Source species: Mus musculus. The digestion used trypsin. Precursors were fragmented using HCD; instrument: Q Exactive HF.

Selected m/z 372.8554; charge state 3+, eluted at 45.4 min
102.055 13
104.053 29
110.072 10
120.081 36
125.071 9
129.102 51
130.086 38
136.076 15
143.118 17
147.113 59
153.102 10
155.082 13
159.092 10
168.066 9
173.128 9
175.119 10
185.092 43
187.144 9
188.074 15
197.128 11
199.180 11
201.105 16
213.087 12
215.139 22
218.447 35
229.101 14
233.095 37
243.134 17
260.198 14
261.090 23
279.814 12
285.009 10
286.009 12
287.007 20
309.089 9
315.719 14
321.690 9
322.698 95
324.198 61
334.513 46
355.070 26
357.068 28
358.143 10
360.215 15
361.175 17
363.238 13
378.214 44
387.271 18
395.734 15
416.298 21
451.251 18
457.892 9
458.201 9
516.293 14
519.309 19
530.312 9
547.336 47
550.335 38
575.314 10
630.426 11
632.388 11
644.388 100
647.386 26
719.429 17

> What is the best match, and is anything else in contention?
DPMEPPRFK
How sure: 0.99
Runners-up: none close

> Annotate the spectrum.
147.113 -> y1; 547.336 -> y4; 644.388 -> y5; 322.698 -> y5^2; 334.513 -> y8^3; 213.087 -> b2; 129.102 -> y1-H2O; 130.086 -> y1-NH3; 530.312 -> y4-NH3; 378.214 -> y6-H2O^2; 185.092 -> a2; 358.143 -> int. PME; 102.055 -> E immonium; 104.053 -> M immonium; 120.081 -> F immonium